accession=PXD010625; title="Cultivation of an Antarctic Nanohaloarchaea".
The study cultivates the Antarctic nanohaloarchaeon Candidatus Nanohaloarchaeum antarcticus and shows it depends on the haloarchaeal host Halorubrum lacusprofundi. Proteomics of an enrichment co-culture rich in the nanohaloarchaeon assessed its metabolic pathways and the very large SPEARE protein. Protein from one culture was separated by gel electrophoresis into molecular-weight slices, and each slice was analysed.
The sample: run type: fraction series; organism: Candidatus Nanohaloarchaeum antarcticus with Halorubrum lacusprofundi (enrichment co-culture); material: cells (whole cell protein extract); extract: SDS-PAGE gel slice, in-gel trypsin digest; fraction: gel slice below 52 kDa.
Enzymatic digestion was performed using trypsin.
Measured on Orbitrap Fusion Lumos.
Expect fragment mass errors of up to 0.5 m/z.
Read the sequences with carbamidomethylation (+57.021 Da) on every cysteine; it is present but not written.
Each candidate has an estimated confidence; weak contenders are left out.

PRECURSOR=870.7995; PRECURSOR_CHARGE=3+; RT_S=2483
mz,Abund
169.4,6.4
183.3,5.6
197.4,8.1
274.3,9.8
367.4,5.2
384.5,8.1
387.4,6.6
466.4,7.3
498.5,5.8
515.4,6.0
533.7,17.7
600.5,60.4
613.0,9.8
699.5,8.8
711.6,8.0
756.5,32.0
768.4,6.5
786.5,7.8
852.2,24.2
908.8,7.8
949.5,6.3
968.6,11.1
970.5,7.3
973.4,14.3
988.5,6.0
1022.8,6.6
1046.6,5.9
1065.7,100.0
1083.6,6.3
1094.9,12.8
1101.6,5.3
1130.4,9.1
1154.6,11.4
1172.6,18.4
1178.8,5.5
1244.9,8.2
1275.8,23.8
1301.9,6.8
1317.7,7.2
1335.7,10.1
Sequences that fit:
- SADLPNMTASLAYPIPVIGVPVQEK (likely)
- SADLPNMTASIAYPLPVIGVPVQEK (long shot)
Observed mass: 2609.377 Da
Ions assigned (top candidate): 1065.7 y10, 600.5 y5, 756.5 y7, 1275.8 y12, 1172.6 b12, 533.7 y10(2+), 1154.6 b12-H2O, 968.6 y9, 1335.7 b13, 274.3 b3, 699.5 y6, 970.5 b10-H2O, 466.4 b5-H2O, 1317.7 b13-H2O, 1083.6 b11-H2O, 988.5 b10, 1178.8 y11, 1101.6 b11